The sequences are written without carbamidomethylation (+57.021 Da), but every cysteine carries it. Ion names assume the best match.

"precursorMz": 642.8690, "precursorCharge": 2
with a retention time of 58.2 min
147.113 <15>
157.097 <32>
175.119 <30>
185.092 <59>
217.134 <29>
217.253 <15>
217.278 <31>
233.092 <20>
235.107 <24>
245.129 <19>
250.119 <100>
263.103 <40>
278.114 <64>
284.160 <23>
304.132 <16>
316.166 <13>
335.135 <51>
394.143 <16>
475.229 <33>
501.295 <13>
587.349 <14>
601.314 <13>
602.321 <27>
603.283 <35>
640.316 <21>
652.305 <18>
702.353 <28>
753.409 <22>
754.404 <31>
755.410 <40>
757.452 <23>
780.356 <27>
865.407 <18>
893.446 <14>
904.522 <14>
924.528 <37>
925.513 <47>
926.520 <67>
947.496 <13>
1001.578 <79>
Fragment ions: 147.113 is y1 +K | 587.349 is y6 | 757.452 is y8 +AV | 904.522 is y9 +F | 1001.578 is y10 +P | 501.295 is y10++ | 185.092 is b2 +SP | 284.160 is b3 +V | 157.097 is a2 | 316.166 is int(PFA)
Peptide call: SPVPFAVANGVVK
Match confidence: almost certain
Elemental formula: C60H97N15O16 | Error: -0.3 ppm | Cleavages seen: 6 of 12 | Source protein: SEC23-interacting protein (SEC23IP, A0AAA9TNE8) | Protein positions: 568-580 | Taxon: Bos taurus | Neutral mass: 1283.723 Da | Residues the ladder does not order: S1-P2, A6-V7, A8-V12

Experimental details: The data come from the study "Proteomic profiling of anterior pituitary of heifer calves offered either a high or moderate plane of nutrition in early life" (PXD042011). Sample organism: Bos taurus. Recorded for this sample: material: anterior pituitary; time: 21 weeks of age. For digestion, trypsin was used. The mass spectrometer used was Q Exactive HF, with HCD as the fragmentation method.